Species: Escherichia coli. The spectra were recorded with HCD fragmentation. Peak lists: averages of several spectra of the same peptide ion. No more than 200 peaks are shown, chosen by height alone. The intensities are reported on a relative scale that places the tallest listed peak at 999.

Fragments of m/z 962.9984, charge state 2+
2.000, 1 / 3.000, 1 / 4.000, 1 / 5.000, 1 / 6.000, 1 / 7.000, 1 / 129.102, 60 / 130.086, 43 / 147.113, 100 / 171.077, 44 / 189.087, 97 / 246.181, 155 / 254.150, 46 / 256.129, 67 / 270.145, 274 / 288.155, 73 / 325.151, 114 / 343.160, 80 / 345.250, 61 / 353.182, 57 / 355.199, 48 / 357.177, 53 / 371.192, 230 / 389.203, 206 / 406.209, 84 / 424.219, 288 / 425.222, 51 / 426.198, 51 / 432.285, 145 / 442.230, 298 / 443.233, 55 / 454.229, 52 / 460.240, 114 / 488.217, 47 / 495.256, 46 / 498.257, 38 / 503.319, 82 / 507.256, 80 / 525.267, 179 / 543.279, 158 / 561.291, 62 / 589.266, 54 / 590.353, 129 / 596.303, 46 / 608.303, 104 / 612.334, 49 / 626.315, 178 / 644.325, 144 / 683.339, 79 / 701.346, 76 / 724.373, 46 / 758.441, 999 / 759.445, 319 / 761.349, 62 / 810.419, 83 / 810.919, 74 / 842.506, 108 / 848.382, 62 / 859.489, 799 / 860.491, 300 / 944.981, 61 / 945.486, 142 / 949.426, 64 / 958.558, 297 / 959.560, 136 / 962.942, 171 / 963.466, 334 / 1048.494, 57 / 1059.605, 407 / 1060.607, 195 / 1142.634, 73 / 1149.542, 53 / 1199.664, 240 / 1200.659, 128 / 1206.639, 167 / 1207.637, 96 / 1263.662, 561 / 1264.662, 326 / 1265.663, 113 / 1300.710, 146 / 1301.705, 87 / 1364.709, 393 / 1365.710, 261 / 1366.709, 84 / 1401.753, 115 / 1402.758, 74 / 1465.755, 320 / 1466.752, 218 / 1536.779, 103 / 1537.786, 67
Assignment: STVTATTGM(ox)TVTPASASVVK
Estimated confidence: 0.99
Calculated monoisotopic mass: 1923.9823 Da
Intensity explained: 78%
Bonds covered: 17 of 19
Interpreted peaks: 129.102 is y1-H2O, 130.086 is y1-NH3, 147.113 is y1, 171.077 is b2-H2O, 189.087 is b2, 246.181 is y2, 256.129 is internal-PAS, 270.145 is b3-H2O, 288.155 is b3, 345.250 is y3, 357.177 is internal-TPAS, 371.192 is b4-H2O, 389.203 is b4, 432.285 is y4, 442.230 is b5-H2O, 443.233 is b5-H2O 13C, 460.240 is b5, 503.319 is y5, 543.279 is b6-H2O, 561.291 is b6, 590.353 is y6, 644.325 is b7-H2O, 701.346 is b8-H2O, 724.373 is y15-H2O 2+, 758.441 is y8, 759.445 is y8 13C, 810.419 is y17-H2O 2+, 810.919 is y17-H2O 2+ 13C, 848.382 is b9-H2O, 859.489 is y9, 860.491 is y9 13C, 949.426 is b10-H2O, 958.558 is y10, 959.560 is y10 13C, 1048.494 is b11-H2O, 1059.605 is y11, 1060.607 is y11 13C, 1142.634 is y12-CH4SO, 1149.542 is b12-H2O, 1199.664 is y13-CH4SO, 1200.659 is y13-CH4SO 13C, 1206.639 is y12, 1207.637 is y12 13C, 1263.662 is y13, 1264.662 is y13 13C, 1265.663 is y13 13C2, 1300.710 is y14-CH4SO, 1301.705 is y14-CH4SO 13C, 1364.709 is y14, 1365.710 is y14 13C, 1366.709 is y14 13C2, 1401.753 is y15-CH4SO, 1402.758 is y15-CH4SO 13C, 1465.755 is y15, 1466.752 is y15 13C